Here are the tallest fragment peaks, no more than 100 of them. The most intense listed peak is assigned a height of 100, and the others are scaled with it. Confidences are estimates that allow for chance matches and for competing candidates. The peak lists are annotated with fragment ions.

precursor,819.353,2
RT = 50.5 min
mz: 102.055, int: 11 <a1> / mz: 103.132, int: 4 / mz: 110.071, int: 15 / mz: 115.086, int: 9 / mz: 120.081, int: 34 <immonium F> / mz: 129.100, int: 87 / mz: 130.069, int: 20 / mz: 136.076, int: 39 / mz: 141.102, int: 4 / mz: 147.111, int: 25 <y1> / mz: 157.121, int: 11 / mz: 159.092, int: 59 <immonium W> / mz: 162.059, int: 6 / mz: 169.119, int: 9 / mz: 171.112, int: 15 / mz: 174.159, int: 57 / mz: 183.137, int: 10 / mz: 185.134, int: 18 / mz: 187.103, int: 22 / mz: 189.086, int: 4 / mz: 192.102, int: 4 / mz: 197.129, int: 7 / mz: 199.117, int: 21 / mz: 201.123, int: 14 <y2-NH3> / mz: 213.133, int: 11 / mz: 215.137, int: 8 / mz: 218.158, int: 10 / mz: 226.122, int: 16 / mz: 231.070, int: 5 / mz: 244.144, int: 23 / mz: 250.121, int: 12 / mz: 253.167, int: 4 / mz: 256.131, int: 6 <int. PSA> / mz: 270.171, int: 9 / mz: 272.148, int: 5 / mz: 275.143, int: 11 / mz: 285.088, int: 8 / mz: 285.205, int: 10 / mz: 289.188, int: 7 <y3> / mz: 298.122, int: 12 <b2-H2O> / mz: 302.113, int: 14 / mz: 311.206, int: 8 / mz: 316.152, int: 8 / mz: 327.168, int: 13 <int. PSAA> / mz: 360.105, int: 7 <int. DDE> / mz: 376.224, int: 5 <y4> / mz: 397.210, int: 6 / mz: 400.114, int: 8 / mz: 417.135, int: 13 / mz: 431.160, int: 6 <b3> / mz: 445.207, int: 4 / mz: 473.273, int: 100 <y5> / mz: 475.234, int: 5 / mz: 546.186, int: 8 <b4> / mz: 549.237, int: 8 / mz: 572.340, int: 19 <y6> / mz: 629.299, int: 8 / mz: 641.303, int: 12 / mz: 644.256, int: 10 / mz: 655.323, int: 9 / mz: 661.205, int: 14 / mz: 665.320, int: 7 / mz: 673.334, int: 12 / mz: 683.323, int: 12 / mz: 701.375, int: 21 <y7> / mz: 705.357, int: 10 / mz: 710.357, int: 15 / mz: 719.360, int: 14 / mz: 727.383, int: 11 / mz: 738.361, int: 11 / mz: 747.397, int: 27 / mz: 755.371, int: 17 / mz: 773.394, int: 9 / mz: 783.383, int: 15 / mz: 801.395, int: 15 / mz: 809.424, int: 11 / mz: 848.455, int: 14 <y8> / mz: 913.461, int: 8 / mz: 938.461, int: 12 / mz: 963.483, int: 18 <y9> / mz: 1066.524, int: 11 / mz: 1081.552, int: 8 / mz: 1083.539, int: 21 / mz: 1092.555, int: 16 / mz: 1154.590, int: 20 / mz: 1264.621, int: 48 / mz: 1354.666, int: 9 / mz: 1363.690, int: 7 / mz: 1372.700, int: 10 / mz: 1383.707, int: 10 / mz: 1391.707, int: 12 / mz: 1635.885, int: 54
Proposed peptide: [Acetyl]-SWDDEDFEVPSAAK (high)
Bonds covered: 10 of 13
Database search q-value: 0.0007
Neutral mass: 1636.691 Da

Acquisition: Protease: trypsin.